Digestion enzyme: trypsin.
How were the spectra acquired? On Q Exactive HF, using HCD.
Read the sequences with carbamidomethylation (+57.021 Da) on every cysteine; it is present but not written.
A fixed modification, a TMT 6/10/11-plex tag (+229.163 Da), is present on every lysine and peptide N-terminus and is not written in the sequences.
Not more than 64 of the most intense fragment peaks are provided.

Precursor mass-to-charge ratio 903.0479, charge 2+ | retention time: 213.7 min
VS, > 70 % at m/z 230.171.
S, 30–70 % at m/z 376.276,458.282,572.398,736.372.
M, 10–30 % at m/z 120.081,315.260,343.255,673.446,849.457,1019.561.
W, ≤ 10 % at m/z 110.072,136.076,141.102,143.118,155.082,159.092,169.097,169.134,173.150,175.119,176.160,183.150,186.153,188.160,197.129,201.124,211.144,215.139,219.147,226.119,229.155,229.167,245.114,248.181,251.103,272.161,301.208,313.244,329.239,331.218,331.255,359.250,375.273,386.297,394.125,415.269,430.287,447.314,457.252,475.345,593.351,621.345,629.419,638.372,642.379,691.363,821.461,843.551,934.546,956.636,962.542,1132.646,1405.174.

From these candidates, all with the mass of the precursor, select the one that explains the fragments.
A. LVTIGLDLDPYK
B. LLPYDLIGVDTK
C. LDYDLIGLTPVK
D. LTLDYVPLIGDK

C
Tally of matched b and y ions: 2 for A, 2 for B, 14 for C and 3 for D.

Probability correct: 0.99
Assignments:
136.076	immonium Y
169.134	internal PV-CO
197.129	internal PV
215.139	internal LT
230.171	tag ion
272.161	internal GLT
315.260	a1
343.255	b1
359.250	y1-NH3
376.276	y1
394.125	internal DYD
430.287	a2
458.282	b2
475.345	y2
572.398	y3
593.351	a3
621.345	b3
673.446	y4
736.372	b4
821.461	a5
843.551	y6
849.457	b5
934.546	a6
956.636	y7
962.542	b6
1019.561	b7
1132.646	b8